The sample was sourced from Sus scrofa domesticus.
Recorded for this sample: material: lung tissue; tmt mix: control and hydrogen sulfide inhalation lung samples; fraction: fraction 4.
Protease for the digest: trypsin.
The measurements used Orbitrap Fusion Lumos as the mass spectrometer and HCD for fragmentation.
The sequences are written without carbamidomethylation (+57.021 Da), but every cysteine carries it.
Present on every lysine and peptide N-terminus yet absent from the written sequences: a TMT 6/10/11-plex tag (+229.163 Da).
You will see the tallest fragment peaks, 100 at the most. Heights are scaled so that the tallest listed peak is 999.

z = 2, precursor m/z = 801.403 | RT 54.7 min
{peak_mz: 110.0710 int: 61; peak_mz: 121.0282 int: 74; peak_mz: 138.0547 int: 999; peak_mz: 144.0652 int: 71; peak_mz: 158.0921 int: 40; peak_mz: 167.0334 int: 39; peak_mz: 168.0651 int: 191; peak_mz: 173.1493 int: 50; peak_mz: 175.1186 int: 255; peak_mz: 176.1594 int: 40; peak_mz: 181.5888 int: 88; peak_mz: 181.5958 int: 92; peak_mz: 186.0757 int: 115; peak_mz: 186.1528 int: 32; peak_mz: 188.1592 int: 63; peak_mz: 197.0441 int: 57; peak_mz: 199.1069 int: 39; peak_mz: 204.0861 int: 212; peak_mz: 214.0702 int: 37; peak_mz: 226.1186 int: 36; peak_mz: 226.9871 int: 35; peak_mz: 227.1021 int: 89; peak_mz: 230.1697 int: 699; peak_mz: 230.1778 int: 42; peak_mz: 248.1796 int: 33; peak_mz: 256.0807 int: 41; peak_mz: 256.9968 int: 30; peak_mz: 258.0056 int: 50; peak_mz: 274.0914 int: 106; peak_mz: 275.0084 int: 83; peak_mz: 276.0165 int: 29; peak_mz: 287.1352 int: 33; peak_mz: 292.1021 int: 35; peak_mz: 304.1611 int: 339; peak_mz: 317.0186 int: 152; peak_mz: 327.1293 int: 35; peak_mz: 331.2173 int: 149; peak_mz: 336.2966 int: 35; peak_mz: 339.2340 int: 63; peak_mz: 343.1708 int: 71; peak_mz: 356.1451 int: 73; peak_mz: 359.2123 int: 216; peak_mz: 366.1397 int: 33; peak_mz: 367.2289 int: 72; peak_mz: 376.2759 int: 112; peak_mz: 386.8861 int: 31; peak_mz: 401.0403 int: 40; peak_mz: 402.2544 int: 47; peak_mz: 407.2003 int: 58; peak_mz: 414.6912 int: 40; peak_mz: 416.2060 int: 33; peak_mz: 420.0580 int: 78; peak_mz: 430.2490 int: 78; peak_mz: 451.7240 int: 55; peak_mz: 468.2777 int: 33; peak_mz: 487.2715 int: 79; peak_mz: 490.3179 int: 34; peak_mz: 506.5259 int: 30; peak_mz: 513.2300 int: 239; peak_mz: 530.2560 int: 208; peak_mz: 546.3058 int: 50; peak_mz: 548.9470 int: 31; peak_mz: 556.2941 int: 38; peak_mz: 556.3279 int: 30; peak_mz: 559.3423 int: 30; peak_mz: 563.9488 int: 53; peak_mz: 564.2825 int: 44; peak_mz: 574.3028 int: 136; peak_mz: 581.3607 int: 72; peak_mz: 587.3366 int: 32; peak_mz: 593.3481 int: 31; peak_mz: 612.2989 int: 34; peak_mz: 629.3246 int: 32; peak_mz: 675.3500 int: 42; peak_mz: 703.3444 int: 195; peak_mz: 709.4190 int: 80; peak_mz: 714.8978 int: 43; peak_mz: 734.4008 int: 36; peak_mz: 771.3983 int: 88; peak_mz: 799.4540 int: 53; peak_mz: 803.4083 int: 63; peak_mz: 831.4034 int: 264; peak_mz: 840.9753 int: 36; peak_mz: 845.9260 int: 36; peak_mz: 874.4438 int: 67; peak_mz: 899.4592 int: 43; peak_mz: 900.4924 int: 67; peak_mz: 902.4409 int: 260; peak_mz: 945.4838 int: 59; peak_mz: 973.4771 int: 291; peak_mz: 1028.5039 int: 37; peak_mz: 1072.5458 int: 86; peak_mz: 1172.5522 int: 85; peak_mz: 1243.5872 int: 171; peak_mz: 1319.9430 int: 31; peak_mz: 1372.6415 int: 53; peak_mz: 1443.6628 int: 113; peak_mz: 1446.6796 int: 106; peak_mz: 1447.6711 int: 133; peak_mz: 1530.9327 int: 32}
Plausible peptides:
1. EAGSEQAAVPEER, 0.99
Molecular formula: C63[13C]4H109N18[15N]O26
Measured neutral mass: 1600.791 Da
Specificity: one end was not made by the enzyme
Peaks accounted for: 175.12 y1; 304.16 y2; 530.26 y4; 629.32 y5; 771.40 y7; 899.46 y8; 1028.50 y9; 1172.55 y11; 1243.59 y12; 359.21 b1; 430.25 b2; 487.27 b3; 574.30 b4; 703.34 b5; 831.40 b6; 902.44 b7; 973.48 b8; 1072.55 b9; 158.09 y1-NH3; 287.14 y2-NH3; 513.23 y4-NH3; 612.30 y5-NH3; 556.29 b4-H2O; 331.22 a1; 402.25 a2; 546.31 a4; 675.35 a5; 803.41 a6; 874.44 a7; 945.48 a8; 356.15 internal PEE; 230.17 cleaved tag